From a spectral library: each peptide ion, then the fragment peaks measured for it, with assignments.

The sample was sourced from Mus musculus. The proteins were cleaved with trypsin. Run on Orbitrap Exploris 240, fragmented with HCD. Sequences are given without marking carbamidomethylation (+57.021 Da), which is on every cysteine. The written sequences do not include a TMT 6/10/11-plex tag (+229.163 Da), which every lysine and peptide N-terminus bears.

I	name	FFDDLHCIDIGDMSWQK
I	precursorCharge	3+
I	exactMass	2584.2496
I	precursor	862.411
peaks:
110.070(0.888) imm H;
120.079(0.021) imm F;
133.041(0.048) imm C(cam);
155.090(0.053);
159.089(0.029) imm W;
176.157(0.024);
201.119(0.022);
228.105(0.048);
230.166(0.226) whole tag;
246.123(0.070) internal CI-CO;
251.147(0.049) internal LH;
274.116(0.017) internal CI;
295.105(0.020);
298.092(0.055) internal HC;
349.238(0.020) a1;
376.270(0.231) y1;
377.232(0.071) b1;
389.143(0.059) internal CID;
411.174(0.040) internal LHC;
448.523(0.016);
480.752(0.021);
487.301(0.060) y2-NH3;
488.750(0.054);
502.748(0.179) b6++;
504.326(0.237) y2;
511.261(0.069);
524.298(0.040) b2;
526.200(0.054) internal DLHC;
537.258(0.151);
562.347(0.034);
568.764(0.127);
582.761(0.161) b7++;
587.989(0.016);
603.392(0.022);
612.995(0.018);
639.284(0.020);
639.325(0.131) b3;
656.348(0.025);
666.622(0.015);
682.365(0.045);
687.809(0.023) b9-H2O++;
690.401(0.144) y3;
696.815(0.190) b9++;
753.352(0.017) b10++;
754.289(0.031);
754.348(1.000) b4;
771.407(0.017);
777.432(0.137) y4;
839.378(0.016) b12++;
839.436(0.073) a5;
839.880(0.025) b12++ M+1;
866.426(0.017);
867.358(0.021);
867.430(0.727) b5;
908.470(0.137) y5;
976.493(0.085) a6;
1004.487(0.108) b6;
1023.491(0.064) y6;
1062.508(0.024) y7-H2O;
1063.497(0.015) y7-NH3;
1080.516(0.172) y7;
1193.600(0.090) y8;
1308.621(0.084) y9;
1421.702(0.022) y10
//
Estimated probability: 0.99

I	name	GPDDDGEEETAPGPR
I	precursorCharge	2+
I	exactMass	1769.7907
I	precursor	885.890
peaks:
112.085(0.051) imm R-NH3;
115.085(0.044);
115.831(0.043);
138.053(0.053);
175.116(0.064) y1;
186.150(0.042);
188.156(0.055);
212.136(0.117);
213.083(0.050) internal PD;
230.166(0.451) whole tag;
255.141(0.294) y2-NH3;
259.192(0.099) a1;
269.157(0.109);
272.168(0.074) y2;
287.187(0.252) b1;
312.162(0.138) y3-NH3;
366.208(0.123);
392.186(0.055);
401.265(0.057);
409.213(0.717) y4-NH3;
426.239(0.400) y4;
427.280(0.062);
443.134(0.052) internal PDDD;
480.250(0.070) y5-NH3;
497.275(0.174) y5;
499.264(0.483) b3;
542.306(0.048);
598.321(0.384) y6;
614.289(0.501) b4;
657.328(0.068);
727.361(0.237) y7;
729.313(0.599) b5;
786.333(0.124) b6;
856.401(0.222) y8;
863.872(0.086);
876.882(0.134) prec-H2O++;
915.374(0.300) b7;
985.442(0.064) y9;
998.435(0.050);
1016.424(0.073) a8;
1042.462(1.000) y10;
1044.414(0.213) b8;
1145.463(0.087) a9;
1157.487(0.514) y11;
1173.455(0.261) b9;
1230.477(0.081);
1246.507(0.099) a10;
1254.501(0.044) y12-H2O;
1255.495(0.064) y12-NH3;
1256.490(0.141) b10-H2O;
1272.512(0.436) y12;
1274.503(0.225) b10;
1317.542(0.085) a11;
1327.528(0.084) b11-H2O;
1345.536(0.148) b11;
1387.534(0.049) y13;
1484.590(0.185) y14;
1541.608(0.172);
1595.629(0.105);
1596.626(0.124);
1598.632(0.081);
1612.644(0.233);
1613.646(0.436);
1616.649(0.260)
//
Estimated probability: 0.99

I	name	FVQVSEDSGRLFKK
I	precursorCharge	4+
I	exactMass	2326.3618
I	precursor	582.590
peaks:
120.079(0.279) imm F;
176.157(0.072);
188.157(0.089);
190.083(0.068);
191.115(0.075);
219.109(0.099);
228.131(0.137) internal VQ;
230.167(0.894) whole tag;
349.238(0.142) a1;
367.265(0.069) y2++;
376.270(0.212) y1;
377.233(0.456) b1;
431.945(1.000) y7+++;
440.798(0.184) y3++;
448.306(0.094) a2;
470.287(0.182) y8+++;
476.300(0.554) b2;
493.326(0.152);
497.339(0.210) y4++;
568.353(0.235);
568.853(0.360);
576.362(0.087) a3;
578.336(0.107) prec-NH3++++;
578.585(0.077) prec-NH3++++ M+1;
595.386(0.136) y6-NH3++;
604.356(0.847) b3;
612.345(0.091);
618.018(0.083) y12+++;
638.901(0.177) y7-NH3++;
647.414(0.300) y7++;
651.041(0.109) y13+++;
657.365(0.101);
696.413(0.132) y8-NH3++;
700.061(0.083);
700.396(0.140);
703.423(0.245) b4;
704.926(0.140) y8++;
718.068(0.089);
718.400(0.171);
723.741(0.424);
724.074(0.966);
760.934(0.084) y9-NH3++;
769.446(0.090) y9++;
769.948(0.101) y9++ M+1;
790.453(0.117) b5;
804.450(0.163) y10-NH3++;
812.961(0.508) y10++;
862.495(0.354) y11++;
897.493(0.108);
918.012(0.175) y12-NH3++;
919.491(0.098) b6;
926.523(0.228) y12++;
971.029(0.078);
976.057(0.140) y13++;
1006.046(0.163);
1006.535(0.187);
1006.615(0.068);
1007.046(0.271);
1007.536(0.205);
1009.615(0.065);
1010.054(0.108);
1010.538(0.067);
1034.518(0.445) b7;
1467.792(0.072)
//
Estimated probability: 0.99

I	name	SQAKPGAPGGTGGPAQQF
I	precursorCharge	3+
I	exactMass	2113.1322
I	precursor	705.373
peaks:
110.070(0.088);
120.079(0.133) imm F;
141.100(0.124);
155.079(0.116);
166.084(0.171) y1;
173.147(0.072);
175.116(0.134);
186.121(0.116);
212.100(0.064) internal PGG;
228.104(0.096);
230.167(0.671) whole tag;
231.109(0.113);
240.094(0.102);
248.177(0.142);
276.130(0.288) y2-H2O;
277.114(0.190) y2-NH3;
295.135(0.114);
297.151(0.100) internal PAQ;
317.197(0.133) b1;
376.270(0.178);
394.246(0.122);
423.276(0.066);
437.276(0.331) b4++;
459.306(0.106);
470.280(0.098);
514.310(0.183) b6++;
535.832(0.209);
549.325(0.078);
549.829(0.703) b7++;
567.282(0.080);
571.326(0.093);
578.649(0.098);
585.855(0.089);
602.363(0.100);
616.991(0.307);
618.348(0.128) b9-NH3++;
626.866(0.084) b9++;
627.366(0.097) b9++ M+1;
644.671(0.074);
649.688(0.071);
654.027(0.094);
655.375(0.145) b10++;
655.877(0.179) b10++ M+1;
662.697(0.264);
674.105(0.162);
684.031(0.096);
684.368(0.140);
690.368(0.066);
691.901(0.131);
734.409(0.325) b12++;
748.921(0.169);
753.916(0.074) b13-H2O++;
762.919(1.000) b13++;
828.454(0.082);
832.965(0.116);
844.437(0.066);
845.435(0.076);
846.094(0.126);
873.545(0.232) b4;
914.982(0.078);
916.476(0.071);
1070.658(0.117) a7;
1098.657(0.176) b7;
1191.582(0.064)
//
Estimated probability: 0.99